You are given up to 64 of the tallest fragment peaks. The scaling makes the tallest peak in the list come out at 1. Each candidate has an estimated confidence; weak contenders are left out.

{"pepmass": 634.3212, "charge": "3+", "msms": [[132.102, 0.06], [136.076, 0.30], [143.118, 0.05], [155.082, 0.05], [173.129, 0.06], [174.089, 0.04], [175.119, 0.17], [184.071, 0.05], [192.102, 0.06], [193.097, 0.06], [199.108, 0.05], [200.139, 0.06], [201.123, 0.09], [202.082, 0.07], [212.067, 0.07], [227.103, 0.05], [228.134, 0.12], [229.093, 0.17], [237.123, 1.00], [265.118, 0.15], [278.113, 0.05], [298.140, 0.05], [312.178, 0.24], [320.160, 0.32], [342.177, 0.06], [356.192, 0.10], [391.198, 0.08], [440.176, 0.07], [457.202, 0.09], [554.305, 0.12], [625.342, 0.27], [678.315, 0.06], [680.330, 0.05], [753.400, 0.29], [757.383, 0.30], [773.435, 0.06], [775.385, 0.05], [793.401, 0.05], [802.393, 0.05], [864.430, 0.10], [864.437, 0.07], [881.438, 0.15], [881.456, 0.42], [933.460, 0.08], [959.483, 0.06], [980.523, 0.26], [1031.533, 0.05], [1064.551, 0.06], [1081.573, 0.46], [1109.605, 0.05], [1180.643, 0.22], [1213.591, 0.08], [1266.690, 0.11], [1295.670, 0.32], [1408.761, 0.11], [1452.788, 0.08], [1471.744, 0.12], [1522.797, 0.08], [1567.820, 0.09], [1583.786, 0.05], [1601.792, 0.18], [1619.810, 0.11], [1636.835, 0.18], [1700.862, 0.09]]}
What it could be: {"TYNNLDVTVQQALEHR": "99%"}
Modifications: none | Calculated mass: 1899.9439 Da | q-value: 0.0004 | Protein's organism: Nematostella vectensis | Neutral mass: 1899.942 Da | Residues the ladder does not order: T1-Y2, L13-E14
Peak identities: 175.119 y1+ | 312.178 y2+ | 554.305 y4+ | 625.342 y5+ | 753.400 y6+ | 881.456 y7+ | 980.523 y8+ | 1081.573 y9+ | 1180.643 y10+ | 1295.670 y11+ | 1408.761 y12+ | 1522.797 y13+ | 1636.835 y14+ | 265.118 b2+ | 864.430 y7-NH3+ | 1064.551 y9-NH3+ | 1619.810 y14-NH3+ | 237.123 a2+ | 173.129 int VT-CO | 200.139 int NL-CO | 201.123 int VT | 228.134 int NL | 229.093 int NN | 278.113 int YN | 342.177 int NNL | 356.192 int VQQ | 457.202 int NNLD | 136.076 Y immonium

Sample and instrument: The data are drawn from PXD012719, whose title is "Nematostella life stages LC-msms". Organism of origin: Nematostella vectensis. The sample was digested using trypsin. Tandem mass spectra were obtained on Q Exactive. Charge deconvolution was applied to those fragments whose charge was readable.